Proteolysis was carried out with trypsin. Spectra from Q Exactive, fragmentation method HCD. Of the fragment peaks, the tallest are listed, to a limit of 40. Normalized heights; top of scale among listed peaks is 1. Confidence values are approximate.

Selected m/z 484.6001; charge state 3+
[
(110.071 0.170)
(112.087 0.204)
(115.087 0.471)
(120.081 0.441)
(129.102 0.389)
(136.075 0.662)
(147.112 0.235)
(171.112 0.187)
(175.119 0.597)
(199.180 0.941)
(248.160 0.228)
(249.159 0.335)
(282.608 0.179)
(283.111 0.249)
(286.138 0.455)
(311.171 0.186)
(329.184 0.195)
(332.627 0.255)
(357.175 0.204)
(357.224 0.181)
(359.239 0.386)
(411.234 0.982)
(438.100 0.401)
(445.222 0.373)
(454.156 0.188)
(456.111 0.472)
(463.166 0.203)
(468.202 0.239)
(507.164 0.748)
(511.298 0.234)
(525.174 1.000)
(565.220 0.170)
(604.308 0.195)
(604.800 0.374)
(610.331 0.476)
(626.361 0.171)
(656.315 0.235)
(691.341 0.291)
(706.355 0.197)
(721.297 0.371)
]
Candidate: LIQNLEDHLQTK
Estimated confidence: strong
Runners-up: none in contention
Calculated monoisotopic mass: 1450.7780 Da | Mass error: +0.3 ppm | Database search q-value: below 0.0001 | Neutral mass: 1450.778 Da | Order not shown by the fragments: L1-D7, H8-Q10
Peak labels: 110.071 -> imm(H), 129.102 -> y1-H2O, 147.112 -> y1, 199.180 -> a2, 248.160 -> y2, 604.308 -> y10-H2O++, 604.800 -> y10-NH3++, 626.361 -> y5